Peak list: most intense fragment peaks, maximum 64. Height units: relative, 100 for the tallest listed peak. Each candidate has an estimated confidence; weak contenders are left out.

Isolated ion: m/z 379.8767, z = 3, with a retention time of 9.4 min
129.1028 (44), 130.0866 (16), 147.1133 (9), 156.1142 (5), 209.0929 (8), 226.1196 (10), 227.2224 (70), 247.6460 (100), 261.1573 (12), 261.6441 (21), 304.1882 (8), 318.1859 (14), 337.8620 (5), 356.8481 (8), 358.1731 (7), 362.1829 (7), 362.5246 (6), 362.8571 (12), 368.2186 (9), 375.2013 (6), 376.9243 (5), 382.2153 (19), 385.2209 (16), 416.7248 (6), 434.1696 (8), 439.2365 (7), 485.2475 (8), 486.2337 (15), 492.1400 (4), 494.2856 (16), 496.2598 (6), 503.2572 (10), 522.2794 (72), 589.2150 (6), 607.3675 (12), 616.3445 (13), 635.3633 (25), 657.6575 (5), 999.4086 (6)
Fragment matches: 147.1133 -> y(1) | 261.1573 -> y(2) | 375.2013 -> y(3) | 503.2572 -> y(4) | 616.3445 -> y(5) | 385.2209 -> b(3) | 522.2794 -> b(4) | 261.6441 -> b(4)²⁺ | 635.3633 -> b(5) | 318.1859 -> b(5)²⁺ | 382.2153 -> b(6)²⁺ | 439.2365 -> b(7)²⁺ | 496.2598 -> b(8)²⁺ | 129.1028 -> y(1)-H2O | 130.0866 -> y(1)-NH3 | 358.1731 -> y(3)-NH3 | 485.2475 -> y(4)-H2O | 486.2337 -> y(4)-NH3 | 494.2856 -> a(4) | 607.3675 -> a(5)
Interpretation: IRDHLQNNK, 0.99
Mods: none
Calculated mass: 1136.6051 Da
Mass error: +2.8 ppm
Backbone bonds with an ion: 6 of 8
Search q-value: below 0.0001
From protein: RNA helicase (ddx21, A0A2R9YJN8)
Residues: 331-339
Precursor neutral mass: 1136.608 Da

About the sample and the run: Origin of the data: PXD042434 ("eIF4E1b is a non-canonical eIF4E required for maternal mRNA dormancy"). The specimen is from Danio rerio. The protease here was trypsin. Fragmentation used: HCD.